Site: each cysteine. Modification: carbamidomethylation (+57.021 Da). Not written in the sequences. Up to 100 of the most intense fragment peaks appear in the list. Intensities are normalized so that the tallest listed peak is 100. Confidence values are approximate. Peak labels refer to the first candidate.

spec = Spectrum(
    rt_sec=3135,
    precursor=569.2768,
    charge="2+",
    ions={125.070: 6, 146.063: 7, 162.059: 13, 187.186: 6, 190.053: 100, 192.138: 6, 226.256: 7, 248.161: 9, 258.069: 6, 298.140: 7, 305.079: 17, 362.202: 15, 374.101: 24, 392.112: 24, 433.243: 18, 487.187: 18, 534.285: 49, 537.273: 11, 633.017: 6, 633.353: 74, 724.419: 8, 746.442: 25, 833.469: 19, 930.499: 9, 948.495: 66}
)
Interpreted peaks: 248.161 (y2); 362.202 (y3); 433.243 (y4); 534.285 (y5); 633.353 (y6); 746.442 (y7); 833.469 (y8); 948.495 (y9); 190.053 (b1); 305.079 (b2); 392.112 (b3); 930.499 (y9-H2O); 374.101 (b3-H2O); 487.187 (b4-H2O); 162.059 (a1); 537.273 (prec-CH4SO^2)
Candidate sequences:
* [Acetyl]-M[Oxidation]DSLVTANTK (99%)
Precursor mass error: +0.6 ppm
Intensity explained: 89%
Protein: Serpin B12 (SERPINB12, Q96P63)
Residues: 1-10
Species: Homo sapiens
Measured neutral mass: 1136.539 Da
Stretches of unproven order: T9-K10

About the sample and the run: Species: Homo sapiens. Sample details: strain: HUVEC; material: endothelial cell lysate; extract: EZH2 immunoprecipitate; treatment: GSNO; dose: 100 µM. Digestion was done with trypsin. MS2 spectra: HCD, acquired on Orbitrap Exploris 240.